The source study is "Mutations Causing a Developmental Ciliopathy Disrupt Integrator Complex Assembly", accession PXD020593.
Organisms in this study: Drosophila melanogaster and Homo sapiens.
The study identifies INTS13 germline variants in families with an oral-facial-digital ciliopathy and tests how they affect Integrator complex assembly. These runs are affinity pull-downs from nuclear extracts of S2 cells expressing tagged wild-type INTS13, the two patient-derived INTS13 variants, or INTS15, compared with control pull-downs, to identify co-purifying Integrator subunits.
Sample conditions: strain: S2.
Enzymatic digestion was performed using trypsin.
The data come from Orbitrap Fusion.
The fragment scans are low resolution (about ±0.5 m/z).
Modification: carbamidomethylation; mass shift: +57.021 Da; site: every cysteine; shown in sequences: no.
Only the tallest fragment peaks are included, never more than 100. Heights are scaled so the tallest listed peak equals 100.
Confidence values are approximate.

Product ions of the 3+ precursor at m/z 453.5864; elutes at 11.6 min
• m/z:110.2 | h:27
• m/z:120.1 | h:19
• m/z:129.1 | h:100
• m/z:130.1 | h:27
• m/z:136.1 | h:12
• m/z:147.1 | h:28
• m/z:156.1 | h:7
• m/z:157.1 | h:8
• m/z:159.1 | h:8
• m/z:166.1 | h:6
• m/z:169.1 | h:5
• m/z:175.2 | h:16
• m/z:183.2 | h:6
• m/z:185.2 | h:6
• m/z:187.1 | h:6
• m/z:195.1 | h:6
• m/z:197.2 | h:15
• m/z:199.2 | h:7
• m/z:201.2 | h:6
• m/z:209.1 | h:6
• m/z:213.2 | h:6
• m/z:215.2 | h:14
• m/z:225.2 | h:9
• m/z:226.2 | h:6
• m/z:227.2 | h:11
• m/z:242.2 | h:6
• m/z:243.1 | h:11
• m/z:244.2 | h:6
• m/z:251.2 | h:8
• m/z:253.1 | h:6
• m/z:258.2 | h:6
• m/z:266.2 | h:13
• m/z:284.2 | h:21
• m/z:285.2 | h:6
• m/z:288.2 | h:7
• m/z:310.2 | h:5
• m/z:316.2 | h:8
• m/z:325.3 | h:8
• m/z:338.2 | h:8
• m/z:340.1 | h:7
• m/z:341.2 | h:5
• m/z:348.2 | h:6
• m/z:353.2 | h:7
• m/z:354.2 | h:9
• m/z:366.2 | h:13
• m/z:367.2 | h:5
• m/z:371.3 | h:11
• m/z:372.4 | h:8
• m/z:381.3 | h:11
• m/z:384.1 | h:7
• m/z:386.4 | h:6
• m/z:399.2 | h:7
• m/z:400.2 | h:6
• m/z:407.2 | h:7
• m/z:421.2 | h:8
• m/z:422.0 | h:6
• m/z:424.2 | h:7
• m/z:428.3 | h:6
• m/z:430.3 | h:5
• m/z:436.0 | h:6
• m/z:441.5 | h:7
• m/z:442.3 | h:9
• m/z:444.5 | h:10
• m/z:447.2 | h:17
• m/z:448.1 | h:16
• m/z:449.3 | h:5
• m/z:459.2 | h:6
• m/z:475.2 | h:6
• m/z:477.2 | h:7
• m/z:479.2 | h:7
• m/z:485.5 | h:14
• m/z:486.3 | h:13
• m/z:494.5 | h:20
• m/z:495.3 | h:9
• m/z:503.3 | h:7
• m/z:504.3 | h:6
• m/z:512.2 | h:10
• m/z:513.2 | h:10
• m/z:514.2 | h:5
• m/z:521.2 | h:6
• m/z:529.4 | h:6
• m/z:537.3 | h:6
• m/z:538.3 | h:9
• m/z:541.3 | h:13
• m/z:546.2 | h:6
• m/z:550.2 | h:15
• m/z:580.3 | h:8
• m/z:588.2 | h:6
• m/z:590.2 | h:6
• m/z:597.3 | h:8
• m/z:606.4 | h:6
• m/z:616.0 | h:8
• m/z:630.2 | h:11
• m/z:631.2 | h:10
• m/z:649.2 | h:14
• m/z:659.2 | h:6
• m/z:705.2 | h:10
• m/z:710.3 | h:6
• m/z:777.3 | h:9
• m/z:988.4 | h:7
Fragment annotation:
129.1 → y1-H2O
147.1 → y1
110.2 → imm. H
284.2 → y2
649.2 → y5
266.2 → y2-H2O
371.3 → b3
512.2 → y4
354.2 → b3-NH3
225.2 → b2-NH3
538.3 → b9++
325.3 → y5++
597.3 → b5
616.0 → y10++
399.2 → y3
242.2 → b2
Best match: KLEPEIHLDHK (99%)
Modified residues: none; Molecular formula: C61H99N17O18; Mass error: +1.4 ppm; Intensity explained: 29%; Cleavages seen: 9 of 10; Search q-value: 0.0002; Order taken from the database: P4-E5